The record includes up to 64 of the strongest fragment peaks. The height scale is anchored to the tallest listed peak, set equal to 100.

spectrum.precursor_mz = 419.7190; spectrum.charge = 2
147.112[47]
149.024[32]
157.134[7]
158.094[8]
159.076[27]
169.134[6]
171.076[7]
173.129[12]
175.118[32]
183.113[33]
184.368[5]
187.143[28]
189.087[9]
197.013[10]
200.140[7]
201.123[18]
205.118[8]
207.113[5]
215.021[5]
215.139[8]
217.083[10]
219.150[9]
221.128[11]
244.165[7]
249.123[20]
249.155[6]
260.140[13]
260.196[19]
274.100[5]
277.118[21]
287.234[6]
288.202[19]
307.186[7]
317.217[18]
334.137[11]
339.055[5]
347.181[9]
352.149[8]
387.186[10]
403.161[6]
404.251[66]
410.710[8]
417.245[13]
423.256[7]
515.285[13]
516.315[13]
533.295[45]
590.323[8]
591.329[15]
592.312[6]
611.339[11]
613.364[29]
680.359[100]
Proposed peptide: GTFESGLK (99%)
Modifications: none; Intensity explained: 40%; Bond coverage: 6 of 7; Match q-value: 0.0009; Observed mass: 837.423 Da
Annotation:
m/z 147.112: y1
m/z 159.076: b2
m/z 260.196: y2
m/z 317.217: y3
m/z 387.186: int ESGL
m/z 404.251: y4
m/z 410.710: precursor-H2O++
m/z 515.285: y5-H2O
m/z 533.295: y5
m/z 680.359: y6

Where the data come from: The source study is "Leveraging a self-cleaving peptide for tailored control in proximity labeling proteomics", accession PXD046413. The material is from Homo sapiens. Sample details: material: cells; extract: streptavidin pull-down of biotinylated proteins. The protease used was trypsin. Mass spectrometer used: Q Exactive HF. These are deconvoluted peaks, so an ion of higher charge, the precursor included, can appear at its 1+ m/z.